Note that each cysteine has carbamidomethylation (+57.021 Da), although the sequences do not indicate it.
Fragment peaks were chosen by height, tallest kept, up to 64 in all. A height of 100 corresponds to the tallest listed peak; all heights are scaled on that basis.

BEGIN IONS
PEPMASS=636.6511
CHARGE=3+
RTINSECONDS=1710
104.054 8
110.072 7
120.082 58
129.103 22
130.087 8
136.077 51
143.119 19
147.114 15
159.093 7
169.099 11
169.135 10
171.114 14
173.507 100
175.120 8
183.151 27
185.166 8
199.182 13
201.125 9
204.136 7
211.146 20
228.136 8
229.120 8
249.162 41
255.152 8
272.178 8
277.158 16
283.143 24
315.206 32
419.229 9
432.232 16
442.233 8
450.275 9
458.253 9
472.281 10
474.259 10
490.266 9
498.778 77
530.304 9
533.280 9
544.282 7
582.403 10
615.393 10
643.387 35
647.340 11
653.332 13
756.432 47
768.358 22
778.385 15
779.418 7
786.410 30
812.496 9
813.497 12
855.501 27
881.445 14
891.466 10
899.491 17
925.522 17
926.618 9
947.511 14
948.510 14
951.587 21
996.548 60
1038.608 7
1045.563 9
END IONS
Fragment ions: 136.077: Imm-Y, 768.358: y7, 129.103: y1-H2O, 143.119: a2, 147.114: y1, 171.114: b2, 881.445: y8, 653.332: y6, 419.229: y4, 490.266: y5, 130.087: y1-NH3, 104.054: Imm-M, 204.136: y2
Hits:
1) GLVYYTQAMIDYATNGK (almost certain)
Modified residues: none
Chemical formula: C86H130N20O27S
Monoisotopic mass: 1906.9135 Da
Precursor error: +9.4 ppm
Bonds covered: 8 of 16
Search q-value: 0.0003
Specificity: one end was not made by the enzyme
Residues the ladder does not order: G1-L2, V3-M9, T14-N15

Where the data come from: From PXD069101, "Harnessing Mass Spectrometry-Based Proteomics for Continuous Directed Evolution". This sample is of Saccharomyces cerevisiae origin. Yeast OrthoRep populations carrying the Arabidopsis methionine synthases AtMS1 or AtMS2 were continuously evolved under rising selenomethionine in methionine-free medium. Label-free untargeted proteomics compared evolved with unevolved (starter) populations of each enzyme to assess target enzyme abundance and host methionine metabolic adaptation. Enzymatic digestion was performed using trypsin. Fragmentation: HCD.